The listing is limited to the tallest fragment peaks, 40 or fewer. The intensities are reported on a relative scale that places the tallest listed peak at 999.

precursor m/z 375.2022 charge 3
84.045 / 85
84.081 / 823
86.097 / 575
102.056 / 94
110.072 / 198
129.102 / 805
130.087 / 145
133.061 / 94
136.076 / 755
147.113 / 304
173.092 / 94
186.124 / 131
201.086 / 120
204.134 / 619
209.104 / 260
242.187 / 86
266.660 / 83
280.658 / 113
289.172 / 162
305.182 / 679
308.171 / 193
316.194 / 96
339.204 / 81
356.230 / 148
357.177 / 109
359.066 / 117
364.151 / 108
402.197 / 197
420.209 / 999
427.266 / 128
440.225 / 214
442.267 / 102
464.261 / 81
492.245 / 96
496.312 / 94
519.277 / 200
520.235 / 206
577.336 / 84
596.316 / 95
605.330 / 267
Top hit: LKAEYVDTGK
Probability correct: 0.90
Modifications: none
Molecular formula: C50H82N12O17
Mass error: -6.5 ppm
Share of listed intensity explained: 75%
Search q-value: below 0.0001
Protein match: DSBA oxidoreductase (Pden_2095, A1B3U3)
Protein positions: 82-91
Neutral mass: 1122.585 Da
Order not shown by the fragments: L1-K2, A3-E4
Assigned peaks:
imm(E-18): 84.045
imm(K-17): 84.081
imm(L/I): 86.097
imm(E): 102.056
y1-18: 129.102
y1-17: 130.087
imm(Y): 136.076
y1: 147.113
int AE-28: 173.092
y2-18: 186.124
int AE: 201.086
y2: 204.134
b2: 242.187
y3: 305.182
int AEY: 364.151
y4-18: 402.197
y4: 420.209
b4: 442.267
int KAEY: 492.245
y5: 519.277
a5: 577.336
b5: 605.330

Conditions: Sample origin: Paracoccus denitrificans SD1. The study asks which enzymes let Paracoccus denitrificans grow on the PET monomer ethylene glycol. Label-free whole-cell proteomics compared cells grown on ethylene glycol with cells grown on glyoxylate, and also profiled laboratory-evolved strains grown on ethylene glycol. Conditions of this sample: material: cells. The digestion used trypsin. Measured on Orbitrap Exploris 480 (HCD).